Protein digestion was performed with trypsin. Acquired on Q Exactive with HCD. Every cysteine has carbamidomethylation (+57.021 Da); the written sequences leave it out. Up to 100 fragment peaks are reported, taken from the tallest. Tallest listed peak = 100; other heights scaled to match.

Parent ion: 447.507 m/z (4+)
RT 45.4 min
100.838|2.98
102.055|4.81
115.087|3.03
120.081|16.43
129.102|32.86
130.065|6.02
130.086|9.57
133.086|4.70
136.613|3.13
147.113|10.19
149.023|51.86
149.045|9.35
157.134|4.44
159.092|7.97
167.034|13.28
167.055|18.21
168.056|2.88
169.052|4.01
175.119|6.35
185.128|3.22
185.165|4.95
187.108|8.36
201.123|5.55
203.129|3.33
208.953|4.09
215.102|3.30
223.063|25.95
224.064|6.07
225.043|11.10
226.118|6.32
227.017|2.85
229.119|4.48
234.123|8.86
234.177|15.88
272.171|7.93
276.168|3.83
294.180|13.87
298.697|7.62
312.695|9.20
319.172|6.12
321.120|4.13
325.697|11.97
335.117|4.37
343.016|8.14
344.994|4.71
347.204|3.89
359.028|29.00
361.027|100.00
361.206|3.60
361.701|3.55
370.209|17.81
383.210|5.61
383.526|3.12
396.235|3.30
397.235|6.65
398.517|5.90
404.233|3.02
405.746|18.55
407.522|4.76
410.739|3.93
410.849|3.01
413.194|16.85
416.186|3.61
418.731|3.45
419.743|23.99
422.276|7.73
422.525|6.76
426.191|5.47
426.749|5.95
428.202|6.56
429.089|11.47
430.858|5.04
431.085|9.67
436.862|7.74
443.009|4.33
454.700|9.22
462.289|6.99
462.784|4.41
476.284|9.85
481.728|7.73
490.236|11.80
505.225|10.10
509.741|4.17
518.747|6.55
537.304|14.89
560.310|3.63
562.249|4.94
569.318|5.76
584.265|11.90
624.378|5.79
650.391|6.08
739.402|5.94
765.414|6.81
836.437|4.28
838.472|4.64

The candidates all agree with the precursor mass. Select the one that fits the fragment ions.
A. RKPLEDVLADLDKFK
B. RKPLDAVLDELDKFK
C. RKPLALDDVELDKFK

Chosen: A (RKPLEDVLADLDKFK). A count of matched b and y ions gives 17 for A, 7 for B and 7 for C.

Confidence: 0.99
Identified fragments:
m/z 147.113: y1+
m/z 294.180: y2+
m/z 422.276: y3+
m/z 537.304: y4+
m/z 650.391: y5+
m/z 325.697: y5++
m/z 765.414: y6+
m/z 383.210: y6++
m/z 418.731: y7++
m/z 624.378: b5+
m/z 312.695: b5++
m/z 739.402: b6+
m/z 370.209: b6++
m/z 838.472: b7+
m/z 419.743: b7++
m/z 476.284: b8++
m/z 569.318: b10++
m/z 129.102: y1-H2O+
m/z 130.086: y1-NH3+
m/z 276.168: y2-H2O+
m/z 203.129: y3-NH3++
m/z 361.206: b6-H2O++
m/z 410.739: b7-H2O++
m/z 560.310: b10-H2O++
m/z 443.009: p-H2O++++
m/z 102.055: immonium E
m/z 120.081: immonium F